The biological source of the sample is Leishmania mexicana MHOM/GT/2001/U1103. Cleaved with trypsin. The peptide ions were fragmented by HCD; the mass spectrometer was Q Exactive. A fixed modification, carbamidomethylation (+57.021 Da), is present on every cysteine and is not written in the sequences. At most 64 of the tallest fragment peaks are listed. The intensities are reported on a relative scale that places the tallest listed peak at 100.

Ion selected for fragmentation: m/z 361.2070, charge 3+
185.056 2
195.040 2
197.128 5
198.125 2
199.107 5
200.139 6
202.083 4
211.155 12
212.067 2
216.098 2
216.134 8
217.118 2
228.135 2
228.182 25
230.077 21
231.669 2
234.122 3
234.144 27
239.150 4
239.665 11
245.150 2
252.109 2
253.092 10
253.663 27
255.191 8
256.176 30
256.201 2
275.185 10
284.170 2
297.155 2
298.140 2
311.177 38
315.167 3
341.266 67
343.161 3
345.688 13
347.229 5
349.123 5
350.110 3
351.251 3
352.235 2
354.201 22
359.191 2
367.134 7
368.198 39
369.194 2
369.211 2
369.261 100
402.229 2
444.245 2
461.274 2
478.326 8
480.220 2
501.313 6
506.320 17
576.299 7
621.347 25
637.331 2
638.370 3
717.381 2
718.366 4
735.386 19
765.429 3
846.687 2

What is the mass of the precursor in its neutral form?
The value is 1080.599 Da, the product of (m/z − 1.00728) and 3.

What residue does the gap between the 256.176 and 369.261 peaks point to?
Between the peaks lies a gap of 113.085, matching leucine or isoleucine (L/I), for which the residue mass is 113.084.

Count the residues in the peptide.
It has 9 residues.

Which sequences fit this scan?
RVLHN[Deamidated]NLSK (99%)

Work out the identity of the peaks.
200.139 (internal NL-CO) | 202.083 (internal N[Deamidated]N-CO) | 216.134 (y2-H2O) | 217.118 (y2-NH3) | 228.135 (internal NL) | 228.182 (a2) | 230.077 (internal N[Deamidated]N) | 234.144 (y2) | 239.150 (b2-NH3) | 245.150 (b4-NH3²⁺) | 253.092 (internal HN[Deamidated]) | 253.663 (b4²⁺) | 256.176 (b2) | 297.155 (internal NLS-H2O) | 311.177 (b5²⁺) | 315.167 (internal NLS) | 341.266 (a3) | 343.161 (internal N[Deamidated]NL) | 347.229 (y3) | 351.251 (b3-H2O) | 352.235 (b3-NH3) | 359.191 (b6-H2O²⁺) | 367.134 (internal HN[Deamidated]N) | 368.198 (b6²⁺) | 369.261 (b3) | 444.245 (y4-NH3) | 461.274 (y4) | 478.326 (a4) | 480.220 (internal LHN[Deamidated]N) | 506.320 (b4) | 576.299 (y5) | 621.347 (b5) | 717.381 (b6-H2O) | 718.366 (b6-NH3) | 735.386 (b6)

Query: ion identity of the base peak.
m/z 369.261 is b3: the first 3 residues (RVL), charge 1+.

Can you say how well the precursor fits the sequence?
Calculation gives m/z 361.2086, hence an error of -4.4 ppm.

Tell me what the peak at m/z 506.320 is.
What appears at m/z 506.320 is b4, namely the first 4 residues (RVLH), charge 1+.

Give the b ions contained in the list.
b2, b3, b4, b5 and b6.